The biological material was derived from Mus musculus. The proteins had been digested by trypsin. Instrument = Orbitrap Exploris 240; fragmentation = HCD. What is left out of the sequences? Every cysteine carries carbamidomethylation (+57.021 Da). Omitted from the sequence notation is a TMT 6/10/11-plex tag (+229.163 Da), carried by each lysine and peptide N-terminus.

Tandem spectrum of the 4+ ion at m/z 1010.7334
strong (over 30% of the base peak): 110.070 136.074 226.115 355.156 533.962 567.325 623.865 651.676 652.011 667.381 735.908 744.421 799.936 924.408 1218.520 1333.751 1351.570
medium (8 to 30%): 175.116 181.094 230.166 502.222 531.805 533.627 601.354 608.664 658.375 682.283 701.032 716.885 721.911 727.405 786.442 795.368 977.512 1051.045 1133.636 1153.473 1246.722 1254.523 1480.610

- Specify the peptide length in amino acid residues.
  The peptide has 30 residues.

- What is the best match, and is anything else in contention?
  1) KLCMAALSHQPQEFPTYVEPTNDEICEAFR | firm

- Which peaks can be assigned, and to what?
  1351.570 (y11), 799.936 (b10++), 667.381 (b8++), 110.070 (H immonium), 652.011 (b13+++ iso1), 735.908 (b9++), 355.156 (int(PQE)), 623.865 (b7++), 567.325 (b6++), 136.074 (Y immonium), 924.408 (y7), 226.115 (int(QP)), 1333.751 (b8), 651.676 (b13+++), 533.962 (b10+++ iso1), 533.627 (b10+++), 502.222 (int(PQEF)), 1246.722 (b7), 1480.610 (y12), 795.368 (y6), 682.283 (y5), 658.375 (b8-H2O++), 1153.473 (y9), 230.166 (tag ion), 175.116 (y1), 1133.636 (b6), 1254.523 (y10), 608.664 (b12+++), 531.805 (b5++)